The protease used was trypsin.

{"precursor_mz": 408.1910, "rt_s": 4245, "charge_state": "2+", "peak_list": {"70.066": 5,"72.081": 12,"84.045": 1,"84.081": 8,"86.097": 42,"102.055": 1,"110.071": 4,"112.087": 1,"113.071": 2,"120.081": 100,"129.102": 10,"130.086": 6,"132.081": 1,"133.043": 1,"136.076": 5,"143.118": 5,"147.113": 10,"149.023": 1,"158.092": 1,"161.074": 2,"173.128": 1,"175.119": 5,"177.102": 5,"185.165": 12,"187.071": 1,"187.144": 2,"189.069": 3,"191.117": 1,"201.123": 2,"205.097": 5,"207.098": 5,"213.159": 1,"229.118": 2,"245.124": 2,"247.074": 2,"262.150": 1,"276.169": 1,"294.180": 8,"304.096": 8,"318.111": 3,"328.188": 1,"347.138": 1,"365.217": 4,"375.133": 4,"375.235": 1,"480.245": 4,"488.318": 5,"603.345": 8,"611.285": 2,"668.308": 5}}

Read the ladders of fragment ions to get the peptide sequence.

Since the precursor at m/z 408.1910 has charge 2+, its neutral mass is 814.367 Da.

y ions read from the C-terminal end; the starting point is water plus a proton (19.018):
y1 147.113: +128.095 = K
y2 294.180: +147.067 = F
y3 365.217: +71.037 = A
y4 480.245: +115.028 = D
y5 611.285: +131.040 = M
y6 668.308: +57.023 = G
Subtract the last y ion from the whole peptide (MH+): 147.07 = F

Spectrum assigned to FGMDAFK (calc. 814.368 Da).

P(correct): 0.99
Annotation: immonium K-NH3 at 84.081, immonium F at 120.081, y1-H2O at 129.102, y1-NH3 at 130.086, y1 at 147.113, GM-CO internal at 161.074, a2 at 177.102, DA internal at 187.071, GM internal at 189.069, b2 at 205.097, MD internal at 247.074, y2-H2O at 276.169, y2 at 294.180, GMD internal at 304.096, MDA internal at 318.111, y3 at 365.217, GMDA internal at 375.133, y4 at 480.245, y5 at 611.285, y6 at 668.308